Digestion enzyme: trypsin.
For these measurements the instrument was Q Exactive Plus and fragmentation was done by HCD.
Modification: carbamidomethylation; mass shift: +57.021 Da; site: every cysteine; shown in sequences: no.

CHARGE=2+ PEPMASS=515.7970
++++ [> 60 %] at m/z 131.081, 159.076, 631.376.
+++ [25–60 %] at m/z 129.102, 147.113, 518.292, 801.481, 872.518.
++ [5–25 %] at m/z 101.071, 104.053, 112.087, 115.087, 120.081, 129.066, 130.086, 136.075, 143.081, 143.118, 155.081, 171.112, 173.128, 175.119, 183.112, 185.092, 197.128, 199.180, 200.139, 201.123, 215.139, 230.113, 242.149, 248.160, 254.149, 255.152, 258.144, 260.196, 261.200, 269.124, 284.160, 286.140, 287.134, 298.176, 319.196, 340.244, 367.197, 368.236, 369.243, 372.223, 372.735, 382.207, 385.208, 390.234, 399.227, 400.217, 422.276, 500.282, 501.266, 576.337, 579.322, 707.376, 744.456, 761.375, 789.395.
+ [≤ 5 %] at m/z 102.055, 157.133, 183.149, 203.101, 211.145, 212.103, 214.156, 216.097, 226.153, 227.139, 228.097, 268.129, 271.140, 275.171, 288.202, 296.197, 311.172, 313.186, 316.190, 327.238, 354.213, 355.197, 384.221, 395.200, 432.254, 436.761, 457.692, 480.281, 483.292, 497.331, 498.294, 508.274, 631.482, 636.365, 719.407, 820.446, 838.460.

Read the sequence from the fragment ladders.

The neutral mass of the precursor (m/z 515.7970, 2+) is 1029.579 Da.

y ions read from the C-terminal end; the starting point is water plus a proton (19.018):
y1 147.113: +128.095 = K
y2 248.160: +101.047 = T
y3 319.196: +71.036 = A
y4 390.234: +71.038 = A
y5 518.292: +128.058 = Q
y6 631.376: +113.084 = L/I
y7 744.456: +113.080 = L/I
y8 801.481: +57.025 = G
y9 872.518: +71.037 = A
From the final y ion to the whole peptide (MH+): 158.07 = possibly A + S, or G + T

b series, read from the N-terminus, beginning at a proton (1.007):
b2 159.076: +158.069 = possibly A + S, or G + T
b3 230.113: +71.037 = A
b4 287.134: +57.021 = G
b5 400.217: +113.083 = L/I

Putting the steps together: {158.069}AGLLQAATK. This is not a full sequence. Any L could be I.

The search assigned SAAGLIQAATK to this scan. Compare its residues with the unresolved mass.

158.069 Da is SA, whose residues add up to 158.069.
Whole peptide: calculated 1029.582 Da, measured 1029.579.

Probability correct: 99%
Annotation: immonium Q (101.071) | internal-AA-CO (115.087) | internal-AG (129.066) | y1-H2O (129.102) | y1-NH3 (130.086) | a2 (131.081) | internal-AA (143.081) | internal-GL-CO (143.118) | y1 (147.113) | b2 (159.076) | internal-GL (171.112) | b3-H2O (212.103) | internal-IQ-CO (214.156) | b3 (230.113) | internal-IQ (242.149) | y2 (248.160) | b4-H2O (269.124) | internal-QAA (271.140) | b4 (287.134) | internal-IQA (313.186) | y6^2+ (316.190) | y3 (319.196) | y4-H2O (372.223) | y7^2+ (372.735) | b5-H2O (382.207) | internal-IQAA (384.221) | y4 (390.234) | b5 (400.217) | y9^2+ (436.761) | y5-H2O (500.282) | y5-NH3 (501.266) | y5 (518.292) | y6 (631.376) | y7 (744.456) | y8 (801.481) | y9 (872.518)